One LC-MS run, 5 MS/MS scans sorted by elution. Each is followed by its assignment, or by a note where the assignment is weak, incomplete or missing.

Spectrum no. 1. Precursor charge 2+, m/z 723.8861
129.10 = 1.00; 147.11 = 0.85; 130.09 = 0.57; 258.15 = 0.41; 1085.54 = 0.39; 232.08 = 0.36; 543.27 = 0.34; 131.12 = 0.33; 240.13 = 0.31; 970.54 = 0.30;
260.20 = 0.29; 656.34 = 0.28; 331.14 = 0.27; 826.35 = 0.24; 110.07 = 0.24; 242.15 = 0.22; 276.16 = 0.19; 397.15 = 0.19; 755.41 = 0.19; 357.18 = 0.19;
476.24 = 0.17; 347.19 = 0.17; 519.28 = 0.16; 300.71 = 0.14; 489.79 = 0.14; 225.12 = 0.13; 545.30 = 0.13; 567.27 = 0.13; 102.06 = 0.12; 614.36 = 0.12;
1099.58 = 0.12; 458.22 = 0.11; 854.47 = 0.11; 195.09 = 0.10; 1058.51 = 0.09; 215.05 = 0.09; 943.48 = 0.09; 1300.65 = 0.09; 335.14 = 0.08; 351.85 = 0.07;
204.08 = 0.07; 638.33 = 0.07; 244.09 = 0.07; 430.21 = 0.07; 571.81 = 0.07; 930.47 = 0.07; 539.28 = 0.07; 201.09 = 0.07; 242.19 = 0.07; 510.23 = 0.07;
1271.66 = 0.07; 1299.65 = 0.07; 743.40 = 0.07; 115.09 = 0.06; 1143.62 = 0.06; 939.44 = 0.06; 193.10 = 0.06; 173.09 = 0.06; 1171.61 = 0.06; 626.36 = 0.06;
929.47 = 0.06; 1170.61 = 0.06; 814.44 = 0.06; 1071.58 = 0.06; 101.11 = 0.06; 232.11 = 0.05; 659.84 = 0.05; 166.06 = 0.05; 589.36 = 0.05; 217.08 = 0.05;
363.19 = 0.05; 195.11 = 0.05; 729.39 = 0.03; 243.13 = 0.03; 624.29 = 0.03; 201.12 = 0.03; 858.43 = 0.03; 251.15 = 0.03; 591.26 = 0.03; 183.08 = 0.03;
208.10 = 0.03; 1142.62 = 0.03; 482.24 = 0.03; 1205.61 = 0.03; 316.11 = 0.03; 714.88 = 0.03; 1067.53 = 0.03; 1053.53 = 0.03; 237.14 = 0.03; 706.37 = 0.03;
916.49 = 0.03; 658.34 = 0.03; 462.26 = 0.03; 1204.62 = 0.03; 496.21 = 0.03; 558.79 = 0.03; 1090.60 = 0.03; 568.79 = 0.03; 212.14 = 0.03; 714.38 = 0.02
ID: LQDLRKTDEAEK with an M+1 precursor [99%]
Observed mass: 1445.758 Da (M+1 peak)
Residues whose order the peaks leave open: L1-Q2, L4-R5, K6-T7
Peaks accounted for:
101.11 Imm-K
102.06 Imm-E
129.10 y1-H2O
130.09 y1-NH3
147.11 y1
225.12 b2-NH3
242.15 b2
258.15 y2-H2O
276.16 y2
316.11 int DEA
347.19 y3
357.18 b3
458.22 y4-H2O
476.24 y4
545.30 y9++
591.26 y5
626.36 b5
714.38 p-H2O++
714.88 p-H2O++ isotope
970.54 b8
1071.58 y9-H2O
1099.58 b9
1142.62 a10
1143.62 a10 isotope
1170.61 b10
1171.61 b10 isotope
1204.62 y10
1205.61 y10 isotope
1271.66 a11
1299.65 b11
1300.65 b11 isotope

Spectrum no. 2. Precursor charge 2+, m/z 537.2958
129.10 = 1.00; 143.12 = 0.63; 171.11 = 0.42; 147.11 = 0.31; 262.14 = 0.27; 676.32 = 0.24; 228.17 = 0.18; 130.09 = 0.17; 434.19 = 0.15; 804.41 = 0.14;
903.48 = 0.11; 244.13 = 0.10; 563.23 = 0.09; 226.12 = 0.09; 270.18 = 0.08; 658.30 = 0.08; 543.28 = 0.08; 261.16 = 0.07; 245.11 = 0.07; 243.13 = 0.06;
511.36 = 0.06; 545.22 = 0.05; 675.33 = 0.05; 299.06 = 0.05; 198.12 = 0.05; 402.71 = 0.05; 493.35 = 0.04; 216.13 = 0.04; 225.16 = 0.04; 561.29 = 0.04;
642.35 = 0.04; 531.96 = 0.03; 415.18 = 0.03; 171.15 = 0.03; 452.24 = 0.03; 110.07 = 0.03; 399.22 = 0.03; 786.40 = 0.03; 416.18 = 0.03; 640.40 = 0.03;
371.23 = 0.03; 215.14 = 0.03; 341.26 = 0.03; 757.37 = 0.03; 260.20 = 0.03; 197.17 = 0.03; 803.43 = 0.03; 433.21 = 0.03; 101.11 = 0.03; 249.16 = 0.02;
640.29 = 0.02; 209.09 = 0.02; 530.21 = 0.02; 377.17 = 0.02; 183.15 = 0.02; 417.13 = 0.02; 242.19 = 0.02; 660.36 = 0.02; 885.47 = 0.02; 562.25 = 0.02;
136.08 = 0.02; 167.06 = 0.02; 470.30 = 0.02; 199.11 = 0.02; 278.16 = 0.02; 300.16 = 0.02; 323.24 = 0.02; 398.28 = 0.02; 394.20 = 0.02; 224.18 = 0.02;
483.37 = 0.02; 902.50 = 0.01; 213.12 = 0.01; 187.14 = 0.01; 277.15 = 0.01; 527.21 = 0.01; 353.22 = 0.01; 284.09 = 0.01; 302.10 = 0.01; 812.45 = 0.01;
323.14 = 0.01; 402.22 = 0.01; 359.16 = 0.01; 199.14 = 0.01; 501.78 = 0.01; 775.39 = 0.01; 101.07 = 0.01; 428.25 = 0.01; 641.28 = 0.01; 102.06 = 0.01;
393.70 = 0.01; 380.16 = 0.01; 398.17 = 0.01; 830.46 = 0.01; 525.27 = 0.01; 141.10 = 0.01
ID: AVVKLEGDN[Deamidated]K [99%]
Observed mass: 1072.577 Da
Residues whose order the peaks leave open: none
Peaks accounted for:
101.11 Imm-K
102.06 Imm-E
129.10 y1-H2O
130.09 y1-NH3
143.12 a2
147.11 y1
171.11 b2
171.15 int VV-CO
199.14 int VV
215.14 int LE-CO
228.17 int VK
242.19 a3
243.13 int LE
244.13 y2-H2O
245.11 y2-NH3
262.14 y2
270.18 b3
284.09 int EGD-H2O
300.16 int LEG
302.10 int EGD
341.26 int VKL
353.22 int KLE-H2O
359.16 y3-H2O
371.23 int KLE
377.17 y3
393.70 y7-H2O++
394.20 y7-NH3++
398.28 b4
402.71 y7++
415.18 int LEGD
416.18 y4-H2O
417.13 int EGDN[Deamidated]
428.25 int KLEG
434.19 y4
452.24 y8++
470.30 int VKLE
483.37 a5
493.35 b5-H2O
501.78 y9++
511.36 b5
545.22 y5-H2O
563.23 y5
640.40 b6
658.30 y6-H2O
676.32 y6
786.40 y7-H2O
804.41 y7
812.45 b8
885.47 y8-H2O
903.48 y8

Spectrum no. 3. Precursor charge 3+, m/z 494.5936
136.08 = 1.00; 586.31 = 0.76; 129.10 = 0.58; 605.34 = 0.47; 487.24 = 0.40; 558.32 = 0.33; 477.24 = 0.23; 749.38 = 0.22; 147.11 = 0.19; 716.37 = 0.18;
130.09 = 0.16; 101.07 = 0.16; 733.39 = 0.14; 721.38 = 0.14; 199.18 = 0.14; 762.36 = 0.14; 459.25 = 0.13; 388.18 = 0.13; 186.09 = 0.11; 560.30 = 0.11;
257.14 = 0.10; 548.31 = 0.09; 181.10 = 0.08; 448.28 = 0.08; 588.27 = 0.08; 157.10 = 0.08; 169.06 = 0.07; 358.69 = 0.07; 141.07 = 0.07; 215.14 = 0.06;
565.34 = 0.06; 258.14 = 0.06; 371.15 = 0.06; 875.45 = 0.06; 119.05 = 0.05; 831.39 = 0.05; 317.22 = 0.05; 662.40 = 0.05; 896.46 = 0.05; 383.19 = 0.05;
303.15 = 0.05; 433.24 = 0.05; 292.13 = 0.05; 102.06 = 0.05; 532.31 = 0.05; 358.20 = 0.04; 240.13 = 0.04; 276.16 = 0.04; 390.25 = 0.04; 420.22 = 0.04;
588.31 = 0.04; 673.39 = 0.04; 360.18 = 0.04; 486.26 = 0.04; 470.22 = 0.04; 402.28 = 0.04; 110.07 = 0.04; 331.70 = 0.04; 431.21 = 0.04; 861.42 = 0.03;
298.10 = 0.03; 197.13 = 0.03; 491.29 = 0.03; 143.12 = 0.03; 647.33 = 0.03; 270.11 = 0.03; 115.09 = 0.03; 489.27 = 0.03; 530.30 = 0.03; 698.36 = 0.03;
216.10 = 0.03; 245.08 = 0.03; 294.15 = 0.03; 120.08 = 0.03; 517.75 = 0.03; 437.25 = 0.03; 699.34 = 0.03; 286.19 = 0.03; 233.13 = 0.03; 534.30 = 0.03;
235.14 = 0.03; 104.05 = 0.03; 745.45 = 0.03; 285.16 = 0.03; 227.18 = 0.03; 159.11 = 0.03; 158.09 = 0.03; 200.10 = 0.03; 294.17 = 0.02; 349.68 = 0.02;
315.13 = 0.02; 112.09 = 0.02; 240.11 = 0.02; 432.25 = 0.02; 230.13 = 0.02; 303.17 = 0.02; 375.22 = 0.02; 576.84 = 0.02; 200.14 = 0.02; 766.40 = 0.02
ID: [Carbamyl]-GRMVVYQGGTSRK [90%]
Observed mass: 1480.759 Da
Residues whose order the peaks leave open: G1-R2, S11-R12
Peaks accounted for:
101.07 Imm-Q
104.05 Imm-M
112.09 Imm-R-NH3
129.10 y1-H2O
130.09 y1-NH3
136.08 Imm-Y
147.11 y1
158.09 int QG-CO
186.09 int QG
216.10 int GGT
240.11 b2-NH3
257.14 b2
286.19 y2-NH3
292.13 int YQ
294.17 y6-H2O++
303.17 y6++
358.20 y7-H2O++
358.69 y7-NH3++
360.18 a3
371.15 b3-NH3
388.18 b3
390.25 y3
459.25 a4
470.22 b4-NH3
487.24 b4
491.29 y4
530.30 y5-H2O
548.31 y5
558.32 a5
586.31 b5
588.31 y6-NH3
605.34 y6
716.37 y7-NH3
721.38 a6
733.39 y7
749.38 b6
896.46 y8

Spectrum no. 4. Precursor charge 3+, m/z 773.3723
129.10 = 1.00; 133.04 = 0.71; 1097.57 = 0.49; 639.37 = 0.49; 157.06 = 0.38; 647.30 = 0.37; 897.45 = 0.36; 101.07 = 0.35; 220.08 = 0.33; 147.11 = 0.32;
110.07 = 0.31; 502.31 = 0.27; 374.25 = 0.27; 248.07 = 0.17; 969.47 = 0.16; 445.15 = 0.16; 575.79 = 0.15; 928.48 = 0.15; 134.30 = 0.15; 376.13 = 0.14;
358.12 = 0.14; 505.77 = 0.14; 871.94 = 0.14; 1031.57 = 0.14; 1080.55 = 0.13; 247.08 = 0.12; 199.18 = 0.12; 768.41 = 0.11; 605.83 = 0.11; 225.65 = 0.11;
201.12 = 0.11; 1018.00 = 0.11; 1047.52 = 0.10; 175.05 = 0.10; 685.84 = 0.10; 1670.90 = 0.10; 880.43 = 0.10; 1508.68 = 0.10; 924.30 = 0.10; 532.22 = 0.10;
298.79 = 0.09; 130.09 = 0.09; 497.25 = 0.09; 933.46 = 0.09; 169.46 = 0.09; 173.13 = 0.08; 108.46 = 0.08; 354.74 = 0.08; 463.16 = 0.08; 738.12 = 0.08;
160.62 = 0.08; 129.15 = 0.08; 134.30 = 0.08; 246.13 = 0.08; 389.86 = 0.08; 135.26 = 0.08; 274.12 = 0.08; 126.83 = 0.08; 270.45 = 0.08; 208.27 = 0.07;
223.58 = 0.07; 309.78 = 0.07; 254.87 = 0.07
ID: C[Carbamidomethyl]SQSLKQDC[Carbamidomethyl]ISLEEHQRAK with an M+1 precursor [70%] / C[Carbamidomethyl]SQSLKQ[Deamidated]DC[Carbamidomethyl]ISLEEHQRAK [25%]
Observed mass: 2317.095 Da (M+1 peak)
Peaks accounted for (first sequence):
101.07 Imm-Q
110.07 Imm-H
129.10 y1-H2O
130.09 y1-NH3
133.04 a1
147.11 y1
201.12 y2-NH3
220.08 a2
246.13 int C[Carbamidomethyl]I-CO
248.07 b2
274.12 int C[Carbamidomethyl]I
358.12 b3-H2O
374.25 y3
376.13 b3
445.15 b4-H2O
463.16 b4
502.31 y4
505.77 y8++
532.22 int KQDC[Carbamidomethyl]
605.83 y10++
639.37 y5
685.84 y11++
768.41 y6
880.43 y7-NH3
897.45 y7
1080.55 y9-NH3
1097.57 y9

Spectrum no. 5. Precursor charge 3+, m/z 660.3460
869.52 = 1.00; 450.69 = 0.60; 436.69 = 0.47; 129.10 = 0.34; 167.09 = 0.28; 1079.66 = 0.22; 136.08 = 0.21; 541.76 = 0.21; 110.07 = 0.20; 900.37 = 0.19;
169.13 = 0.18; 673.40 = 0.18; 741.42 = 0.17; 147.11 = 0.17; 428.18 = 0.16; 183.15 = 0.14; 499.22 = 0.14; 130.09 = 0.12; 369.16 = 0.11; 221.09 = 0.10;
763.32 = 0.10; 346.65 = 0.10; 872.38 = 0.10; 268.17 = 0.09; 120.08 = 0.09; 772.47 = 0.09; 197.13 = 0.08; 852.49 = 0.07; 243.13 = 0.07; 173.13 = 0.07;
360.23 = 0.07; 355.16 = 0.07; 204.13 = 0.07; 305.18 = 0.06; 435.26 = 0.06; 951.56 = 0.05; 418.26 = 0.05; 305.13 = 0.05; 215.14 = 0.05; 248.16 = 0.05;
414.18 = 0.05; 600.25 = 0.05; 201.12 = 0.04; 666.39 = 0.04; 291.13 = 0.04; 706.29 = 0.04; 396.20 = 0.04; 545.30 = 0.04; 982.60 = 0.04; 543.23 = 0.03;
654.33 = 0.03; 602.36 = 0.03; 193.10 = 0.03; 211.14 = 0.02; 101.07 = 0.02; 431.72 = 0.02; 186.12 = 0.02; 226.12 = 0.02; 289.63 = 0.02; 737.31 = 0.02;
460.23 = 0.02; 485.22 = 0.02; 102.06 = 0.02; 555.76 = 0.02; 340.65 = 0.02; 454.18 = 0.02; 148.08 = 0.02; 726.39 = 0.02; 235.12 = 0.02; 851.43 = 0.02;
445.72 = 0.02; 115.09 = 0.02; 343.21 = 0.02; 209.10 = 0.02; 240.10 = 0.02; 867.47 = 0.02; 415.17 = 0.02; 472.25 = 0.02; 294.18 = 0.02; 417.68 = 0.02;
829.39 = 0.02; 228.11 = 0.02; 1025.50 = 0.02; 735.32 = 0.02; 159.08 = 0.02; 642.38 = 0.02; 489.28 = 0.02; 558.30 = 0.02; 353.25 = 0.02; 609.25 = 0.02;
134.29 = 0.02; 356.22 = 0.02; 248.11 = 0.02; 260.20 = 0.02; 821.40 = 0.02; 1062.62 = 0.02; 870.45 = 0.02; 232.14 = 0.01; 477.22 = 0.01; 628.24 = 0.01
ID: [Carbamidomethyl]-YGAHNYHPLPVALERGK [50%] / YGAH[Carbamidomethyl]NYHPLPVALERGK [10%] / YGAHNYH[Carbamidomethyl]PLPVALERGK [10%]
Observed mass: 1978.016 Da
Peaks accounted for (first sequence):
102.06 Imm-E
110.07 Imm-H
129.10 y1-H2O
130.09 y1-NH3
136.08 Imm-Y
147.11 y1
169.13 int PV-CO
183.15 int PL-CO
186.12 y2-H2O
193.10 a1
197.13 int PV
204.13 y2
209.10 int AH
211.14 int PL
215.14 int LE-CO
221.09 b1
235.12 int HP
243.13 int LE
268.17 int PVA
343.21 y3-NH3
360.23 y3
415.17 int HNY
435.26 y8++
450.69 b7++
472.25 y4-NH3
489.28 y4
499.22 b8++
555.76 b9++
600.25 b5
602.36 y5
666.39 int PVALER
673.40 y6
735.32 a6
763.32 b6
772.47 y7
852.49 y8-NH3
869.52 y8
872.38 a7
900.37 b7
982.60 y9
1062.62 y10-NH3
1079.66 y10

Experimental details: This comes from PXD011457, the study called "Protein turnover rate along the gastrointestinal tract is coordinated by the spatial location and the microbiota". Sampled organism(s): Mus musculus. Sample details: fraction: SAX fraction pH 11. Digest: trypsin. Fragmentation by HCD.